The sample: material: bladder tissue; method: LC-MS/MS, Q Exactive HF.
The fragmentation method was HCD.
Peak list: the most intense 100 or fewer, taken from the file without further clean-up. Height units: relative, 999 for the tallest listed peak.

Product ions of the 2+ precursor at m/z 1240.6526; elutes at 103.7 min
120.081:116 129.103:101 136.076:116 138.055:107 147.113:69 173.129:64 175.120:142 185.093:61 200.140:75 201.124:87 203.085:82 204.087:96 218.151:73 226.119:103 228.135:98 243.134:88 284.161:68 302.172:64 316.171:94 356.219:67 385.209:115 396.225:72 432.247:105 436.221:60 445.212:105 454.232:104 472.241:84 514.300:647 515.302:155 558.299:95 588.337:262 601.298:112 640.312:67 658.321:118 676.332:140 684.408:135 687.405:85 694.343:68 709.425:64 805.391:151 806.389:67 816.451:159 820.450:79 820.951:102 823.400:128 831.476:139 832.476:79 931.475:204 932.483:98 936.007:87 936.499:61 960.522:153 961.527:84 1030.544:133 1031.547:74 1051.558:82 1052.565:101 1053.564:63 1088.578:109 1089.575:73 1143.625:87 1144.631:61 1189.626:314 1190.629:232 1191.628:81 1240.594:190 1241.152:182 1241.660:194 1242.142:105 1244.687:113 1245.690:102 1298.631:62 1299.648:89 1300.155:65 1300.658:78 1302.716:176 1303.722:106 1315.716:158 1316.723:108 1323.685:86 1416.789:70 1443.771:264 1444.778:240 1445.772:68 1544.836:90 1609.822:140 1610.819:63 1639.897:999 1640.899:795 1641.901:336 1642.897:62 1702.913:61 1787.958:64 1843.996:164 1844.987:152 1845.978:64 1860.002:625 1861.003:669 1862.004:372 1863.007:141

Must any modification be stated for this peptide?
No, there is none to report.

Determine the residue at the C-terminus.
Lysine (K).

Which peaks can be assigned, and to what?
120.081 → Imm-F
129.103 → y1-H2O+
147.113 → y1+
173.129 → a2+
200.140 → y2-H2O+
201.124 → b2+
218.151 → y2+
228.135 → int(VGA)
284.161 → b3-H2O+
302.172 → b3+
385.209 → b4-H2O+
396.225 → int(PVGAA)
432.247 → y4+
472.241 → b5-H2O+
588.337 → y6+
676.332 → b7-H2O+
687.405 → y7+
694.343 → b7+
816.451 → y8+
820.450 → y17++
820.951 → y17++ isotope
823.400 → b8-H2O+
931.475 → y9+
932.483 → y9+ isotope
1030.544 → y10+
1031.547 → y10+ isotope
1143.625 → y11+
1144.631 → y11+ isotope
1244.687 → y12+
1245.690 → y12+ isotope
1315.716 → y13+
1316.723 → y13+ isotope
1443.771 → y15+
1444.778 → y15+ isotope
1445.772 → y15+ 2nd isotope
1639.897 → y17+
1640.899 → y17+ isotope
1641.901 → y17+ 2nd isotope
1642.897 → y17+ 3rd isotope
1843.996 → y19+
1844.987 → y19+ isotope
1845.978 → y19+ 2nd isotope

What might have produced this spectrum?
SLTTSFGFPVGAATLVDEVGVDVAK
Estimated confidence: confident, 99%
Alternative assignments: n/a